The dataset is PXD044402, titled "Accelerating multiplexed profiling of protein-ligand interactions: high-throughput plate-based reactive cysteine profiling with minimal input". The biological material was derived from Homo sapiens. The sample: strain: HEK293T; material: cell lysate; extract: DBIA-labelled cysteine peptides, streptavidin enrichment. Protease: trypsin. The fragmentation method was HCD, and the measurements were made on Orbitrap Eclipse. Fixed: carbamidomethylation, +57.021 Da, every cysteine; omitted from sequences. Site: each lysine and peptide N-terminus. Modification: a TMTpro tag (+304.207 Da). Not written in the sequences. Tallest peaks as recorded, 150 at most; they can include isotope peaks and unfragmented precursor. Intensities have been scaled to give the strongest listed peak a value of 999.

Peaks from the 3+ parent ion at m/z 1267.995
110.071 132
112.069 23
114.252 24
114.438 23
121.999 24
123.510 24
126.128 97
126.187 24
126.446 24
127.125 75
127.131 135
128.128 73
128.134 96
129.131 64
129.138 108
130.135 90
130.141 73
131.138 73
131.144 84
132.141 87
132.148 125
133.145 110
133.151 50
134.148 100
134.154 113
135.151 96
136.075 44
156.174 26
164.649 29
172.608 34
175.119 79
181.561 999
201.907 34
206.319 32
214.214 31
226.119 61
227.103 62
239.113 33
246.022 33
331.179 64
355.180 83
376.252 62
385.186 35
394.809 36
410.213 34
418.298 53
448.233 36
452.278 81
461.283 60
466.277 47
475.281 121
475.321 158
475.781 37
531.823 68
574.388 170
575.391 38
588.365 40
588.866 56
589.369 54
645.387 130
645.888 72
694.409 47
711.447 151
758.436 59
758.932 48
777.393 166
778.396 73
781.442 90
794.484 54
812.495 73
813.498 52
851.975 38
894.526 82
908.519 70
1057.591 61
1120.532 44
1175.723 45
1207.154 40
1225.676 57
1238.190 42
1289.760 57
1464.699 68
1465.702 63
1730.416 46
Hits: {"AVVHTHLLNPEWLVNYFGSLSVEDSLECLR": "secure"}
Molecular formula: C166[13C]7H266N42[15N]2O50S
Calculated monoisotopic mass: 3800.9521 Da
Intensity explained: 62%
Protein: Clathrin heavy chain 1 (CLTC, Q00610)
Residues: 639-668
Protein's organism: Homo sapiens
Residues the ladder does not order: P10-E11, W12-F17, G18-S21, V22-D24, S25-E27, C28-L29
Peaks accounted for:
  175.119 y1
  448.233 y3
  777.393 y6
  1120.532 y9
  1464.699 y13
  376.252 b1
  475.321 b2
  574.388 b3
  711.447 b4
  812.495 b5
  475.281 b6++
  531.823 b7++
  1175.723 b8
  588.365 b8++
  1289.760 b9
  645.387 b9++
  758.436 b11++
  794.484 b5-H2O
  466.277 b6-H2O++
  227.103 int(PE)
  239.113 int(HT)
  110.071 immonium H
  136.075 immonium Y
  126.128 reporter
  127.125 reporter
  127.131 reporter
  128.128 reporter
  128.134 reporter
  129.131 reporter
  129.138 reporter
  130.135 reporter
  130.141 reporter
  131.138 reporter
  131.144 reporter
  132.141 reporter
  132.148 reporter
  133.145 reporter
  133.151 reporter
  134.148 reporter
  134.154 reporter
  135.151 reporter
  475.781 b6++ 13C
  575.391 b3 13C
  588.866 b8++ 13C
  589.369 b8++ 13C2
  645.888 b9++ 13C
  758.932 b11++ 13C
  778.396 y6 13C
  813.498 b5 13C
  1465.702 y13 13C